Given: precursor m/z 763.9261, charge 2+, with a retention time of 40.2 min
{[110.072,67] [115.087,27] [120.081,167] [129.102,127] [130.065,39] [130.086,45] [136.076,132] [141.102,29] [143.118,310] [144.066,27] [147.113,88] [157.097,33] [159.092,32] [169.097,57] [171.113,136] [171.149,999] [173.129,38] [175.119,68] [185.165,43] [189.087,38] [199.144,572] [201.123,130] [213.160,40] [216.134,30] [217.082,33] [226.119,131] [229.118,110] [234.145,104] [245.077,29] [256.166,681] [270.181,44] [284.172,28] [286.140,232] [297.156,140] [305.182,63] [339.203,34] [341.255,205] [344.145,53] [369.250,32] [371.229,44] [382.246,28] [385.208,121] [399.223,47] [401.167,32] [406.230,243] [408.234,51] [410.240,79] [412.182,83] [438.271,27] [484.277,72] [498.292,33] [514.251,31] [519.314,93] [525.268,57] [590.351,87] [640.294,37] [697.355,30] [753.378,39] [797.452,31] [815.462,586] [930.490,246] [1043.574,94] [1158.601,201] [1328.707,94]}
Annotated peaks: y1 at 147.113; y2 at 234.145; y3 at 305.182; y4 at 406.230; y5 at 519.314; y6 at 590.351; y8 at 815.462; y8++ at 408.234; y9 at 930.490; y10 at 1043.574; y11 at 1158.601; y13 at 1328.707; b2 at 199.144; b3 at 256.166; b4 at 369.250; b5 at 484.277; y1-H2O at 129.102; y1-NH3 at 130.086; y2-H2O at 216.134; y8-H2O at 797.452; a2 at 171.149; a4 at 341.255; internal GI-CO at 143.118; internal VG at 157.097; internal GI at 171.113; internal ID-CO at 201.123; internal PQ at 226.119; internal ID at 229.118; internal VGI at 270.181; internal GID at 286.140; internal PQA at 297.156; internal DID at 344.145; internal VGID at 385.208; internal GIDI at 399.223; internal PQAI at 410.240; internal DPQA at 412.182
Assignment: VVGIDIDPQAITASK
Confidence in the match: 0.99
Modified residues: none | Elemental formula: C67H115N17O23 | Precursor error: +1.6 ppm | Protein: Ribosomal protein L11 methyltransferase (prmA, B6ENA3) | Protein positions: 185-199 | Protein's organism: Aliivibrio salmonicida | Order not shown by the fragments: P8-Q9

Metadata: The sample was sourced from Aliivibrio salmonicida LFI1238. Proteolysis: trypsin. Acquisition: HCD on Q Exactive.